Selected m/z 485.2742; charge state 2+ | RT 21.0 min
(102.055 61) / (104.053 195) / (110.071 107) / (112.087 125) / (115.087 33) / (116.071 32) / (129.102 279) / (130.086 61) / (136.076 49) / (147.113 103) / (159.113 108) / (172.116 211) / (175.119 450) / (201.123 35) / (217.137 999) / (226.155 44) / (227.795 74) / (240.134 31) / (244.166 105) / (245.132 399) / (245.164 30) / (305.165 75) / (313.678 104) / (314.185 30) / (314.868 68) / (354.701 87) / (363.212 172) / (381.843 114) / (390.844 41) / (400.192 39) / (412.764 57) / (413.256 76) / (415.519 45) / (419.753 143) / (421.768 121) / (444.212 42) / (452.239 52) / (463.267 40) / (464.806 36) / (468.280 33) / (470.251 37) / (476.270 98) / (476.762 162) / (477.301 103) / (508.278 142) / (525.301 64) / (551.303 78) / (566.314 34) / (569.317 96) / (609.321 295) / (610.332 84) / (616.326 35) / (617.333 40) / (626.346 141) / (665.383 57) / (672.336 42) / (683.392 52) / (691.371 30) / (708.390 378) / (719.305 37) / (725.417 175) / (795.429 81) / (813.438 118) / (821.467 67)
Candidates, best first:
1. MIVTGHRR (confident, 99%)
Modifications: none | Chemical formula: C40H72N16O10S | Calculated monoisotopic mass: 968.5338 Da | Error: +0.0 ppm | Matched intensity: 62% | Backbone bonds with an ion: 6 of 7 | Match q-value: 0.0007 | From protein: Lon protease homolog, mitochondrial (Lonp1, Q8CGK3) | Residues whose order the peaks leave open: H6-R7
Assigned peaks:
175.119,y(1)
468.280,y(3)
525.301,y(4)
626.346,y(5)
313.678,y(5)^2
725.417,y(6)
363.212,y(6)^2
419.753,y(7)^2
245.132,b(2)
795.429,b(7)
508.278,y(4)-NH3
609.321,y(5)-NH3
305.165,y(5)-NH3^2
708.390,y(6)-NH3
354.701,y(6)-NH3^2
821.467,y(7)-NH3
217.137,a(2)
476.270,parent-H2O^2
476.762,parent-NH3^2
201.123,int VT
452.239,int TGHR
104.053,imm M
110.071,imm H
112.087,imm R-NH3

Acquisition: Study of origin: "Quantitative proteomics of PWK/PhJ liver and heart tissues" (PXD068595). Biological source: Mus musculus. The sample: strain: PWK/PhJ; material: heart. For digestion, trypsin was used. MS/MS on Orbitrap Exploris 480, fragmentation by HCD.